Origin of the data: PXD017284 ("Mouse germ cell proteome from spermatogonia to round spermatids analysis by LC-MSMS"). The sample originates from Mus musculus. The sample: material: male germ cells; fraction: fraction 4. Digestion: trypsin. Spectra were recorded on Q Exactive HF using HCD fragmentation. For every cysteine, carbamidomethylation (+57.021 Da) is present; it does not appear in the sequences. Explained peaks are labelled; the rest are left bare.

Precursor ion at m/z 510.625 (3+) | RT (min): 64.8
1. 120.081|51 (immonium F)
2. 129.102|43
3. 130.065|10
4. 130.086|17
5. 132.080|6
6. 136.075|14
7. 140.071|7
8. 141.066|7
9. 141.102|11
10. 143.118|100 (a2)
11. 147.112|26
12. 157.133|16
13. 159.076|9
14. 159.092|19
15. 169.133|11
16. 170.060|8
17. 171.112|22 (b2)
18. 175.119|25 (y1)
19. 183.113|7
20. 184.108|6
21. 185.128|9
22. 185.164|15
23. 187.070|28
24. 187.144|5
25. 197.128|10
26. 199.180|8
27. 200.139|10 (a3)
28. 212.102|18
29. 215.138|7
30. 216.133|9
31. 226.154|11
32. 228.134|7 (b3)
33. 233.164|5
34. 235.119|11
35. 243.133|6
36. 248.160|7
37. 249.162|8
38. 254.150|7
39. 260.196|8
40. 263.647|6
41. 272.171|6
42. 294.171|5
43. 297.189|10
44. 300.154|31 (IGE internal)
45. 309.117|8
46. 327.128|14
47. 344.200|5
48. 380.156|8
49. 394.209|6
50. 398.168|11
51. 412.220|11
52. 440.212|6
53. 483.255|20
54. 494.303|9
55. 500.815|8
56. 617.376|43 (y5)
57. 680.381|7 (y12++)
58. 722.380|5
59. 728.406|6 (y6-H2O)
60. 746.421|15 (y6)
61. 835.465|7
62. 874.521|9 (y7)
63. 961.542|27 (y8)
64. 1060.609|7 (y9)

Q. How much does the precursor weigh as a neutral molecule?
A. Take the m/z, subtract 1.00728, multiply what remains by 3, and you get 1528.853 Da.

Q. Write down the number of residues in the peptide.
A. Length: 14 residues.

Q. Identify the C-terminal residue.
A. Arginine, symbol R.

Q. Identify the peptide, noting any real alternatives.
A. GIGELVSKEPFVVR 0.99

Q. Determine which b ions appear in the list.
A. b2 and b3.

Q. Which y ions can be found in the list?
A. y1, y5, y6, y7, y8, y9 and y12.

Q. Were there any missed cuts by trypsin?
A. 1, located after K8.